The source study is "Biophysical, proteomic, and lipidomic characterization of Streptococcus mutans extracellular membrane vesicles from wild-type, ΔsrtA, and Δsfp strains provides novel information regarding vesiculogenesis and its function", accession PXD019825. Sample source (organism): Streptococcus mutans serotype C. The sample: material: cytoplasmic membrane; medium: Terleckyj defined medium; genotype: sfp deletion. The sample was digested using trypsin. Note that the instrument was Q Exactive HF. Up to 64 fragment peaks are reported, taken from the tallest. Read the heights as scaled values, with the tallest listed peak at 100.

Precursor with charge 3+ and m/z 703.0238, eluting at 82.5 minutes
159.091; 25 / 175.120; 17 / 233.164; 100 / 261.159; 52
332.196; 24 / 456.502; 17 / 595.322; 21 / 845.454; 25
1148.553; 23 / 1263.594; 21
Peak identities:
  175.120 y1
  233.164 a2
  261.159 b2
  332.196 b3
  595.322 y5
  845.454 y7
  1148.553 y10
  1263.594 y11
Peptide: FLAAAQEIDSSEHLISGYR (0.90)
PTMs: none
Monoisotopic mass: 2106.0382 Da
Bond coverage: 7 of 18
Stretches of unproven order: F1-L2, A4-I8, S10-E12, H13-L14, I15-Y18